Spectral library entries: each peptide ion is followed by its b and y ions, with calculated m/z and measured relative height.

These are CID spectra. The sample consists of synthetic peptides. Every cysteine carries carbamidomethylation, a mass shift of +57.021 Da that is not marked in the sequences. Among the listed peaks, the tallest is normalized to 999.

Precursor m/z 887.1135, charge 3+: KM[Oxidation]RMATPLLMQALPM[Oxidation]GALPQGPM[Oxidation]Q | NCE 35
391.165 55 y3
432.239 111 b3
448.186 74 y4
473.254 37 b8²⁺
529.796 92 b9²⁺
563.279 19 b4
595.316 130 b10²⁺
634.316 37 b5
659.346 111 b11²⁺
673.297 426 y6
694.864 240 b12²⁺
735.364 204 b6
751.406 574 b13²⁺
786.381 204 y7
799.933 37 b14²⁺
832.417 92 b7
857.419 74 y8
873.450 74 b15²⁺
901.961 19 b16²⁺
914.440 37 y9
937.480 92 b17²⁺
945.501 166 b8
994.022 999 b18²⁺
1042.548 55 b19²⁺
1058.585 55 b9
1106.577 444 b20²⁺
1135.088 333 b21²⁺
1158.528 518 y11
1183.614 37 b22²⁺
1189.625 37 b10
1257.132 684 b23²⁺
1271.612 92 y12
1342.649 55 y13
1470.708 55 y14
1601.748 37 y15

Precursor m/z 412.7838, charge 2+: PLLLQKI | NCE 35
132.102 40 y1
211.144 450 b2
260.197 100 y2
324.228 250 b3
347.237 50 b6²⁺
388.255 90 y3
437.312 100 b4
501.340 300 y4
565.371 210 b5
614.424 999 y5
693.466 180 b6
727.508 140 y6

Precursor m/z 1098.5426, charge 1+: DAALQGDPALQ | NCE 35
371.193 10 b4
428.250 190 y4
499.251 20 b5
543.277 20 y5
556.273 30 b6
600.299 50 y6
671.299 190 b7
728.357 100 y7
839.389 240 b9
841.441 130 y8
912.479 90 y9
952.473 999 b10
983.516 30 y10

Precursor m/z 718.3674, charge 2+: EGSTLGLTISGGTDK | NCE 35
262.140 20 y2
339.177 90 y7²⁺
363.187 20 y3
375.151 20 b4
420.209 40 y4
477.230 190 y5
488.235 90 b5
531.295 10 y11²⁺
545.257 20 b6
564.262 440 y6
581.819 10 y12²⁺
625.335 20 y13²⁺
658.341 70 b7
677.346 220 y7
759.388 30 b8
778.394 699 y8
872.472 40 b9
891.478 170 y9
948.500 999 y10
959.504 50 b10
1061.584 120 y11
1073.547 10 b12
1162.631 40 y12
1289.622 20 b14

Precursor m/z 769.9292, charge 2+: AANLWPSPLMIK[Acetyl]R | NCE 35
257.124 20 b3
345.224 10 y2
370.208 70 b4
458.309 10 y3
556.288 350 b5
585.329 40 y9²⁺
589.349 10 y4
653.341 20 b6
698.892 10 y11²⁺
740.373 20 b7
799.486 20 y6
886.518 20 y7
983.571 999 y8
1169.650 120 y9
1194.634 10 b11
1364.740 10 b12

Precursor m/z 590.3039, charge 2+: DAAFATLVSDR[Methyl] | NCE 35
187.071 60 b2
189.135 50 y1
258.108 230 b3
304.162 260 y2
391.194 779 y3
405.177 290 b4
461.753 70 y8²⁺
476.214 420 b5
490.262 999 y4
497.272 130 y9²⁺
532.790 20 y10²⁺
577.262 210 b6
603.346 350 y5
690.346 470 b7
704.394 609 y6
775.431 719 y7
789.414 599 b8
876.446 250 b9
922.499 340 y8
991.473 30 b10
993.536 70 y9

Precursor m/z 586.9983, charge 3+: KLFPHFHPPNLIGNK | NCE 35
195.131 10 b3²⁺
242.186 50 b2
261.156 100 y2
312.187 20 b5²⁺
318.177 50 y3
329.698 30 y6²⁺
378.224 30 y7²⁺
385.721 40 b6²⁺
389.255 70 b3
426.751 619 y8²⁺
431.261 40 y4
454.250 230 b7²⁺
486.307 120 b4
495.280 130 y9²⁺
502.777 120 b8²⁺
544.345 180 y5
551.303 190 b9²⁺
568.814 819 y10²⁺
608.325 30 b10²⁺
623.366 140 b5
637.344 310 y11²⁺
658.388 50 y6
664.867 50 b11²⁺
685.870 759 y12²⁺
721.409 130 b12²⁺
749.919 90 b13²⁺
755.441 120 y7
759.404 689 y13²⁺
770.435 90 b6
806.941 110 b14²⁺
815.946 999 y14²⁺
852.494 380 y8
907.494 260 b7
989.553 70 y9
1004.547 10 b8
1136.621 20 y10

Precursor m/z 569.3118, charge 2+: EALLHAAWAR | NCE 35
175.119 20 y1
201.087 70 b2
246.156 50 y2
314.171 170 b3
356.188 370 y6²⁺
412.730 210 y7²⁺
427.255 40 b4
432.235 150 y3
469.272 260 y8²⁺
503.272 310 y4
504.791 180 y9²⁺
574.310 549 y5
635.351 120 b6
706.388 80 b7
711.369 999 y6
824.453 250 y7
892.468 40 b8
937.537 40 y8
963.505 40 b9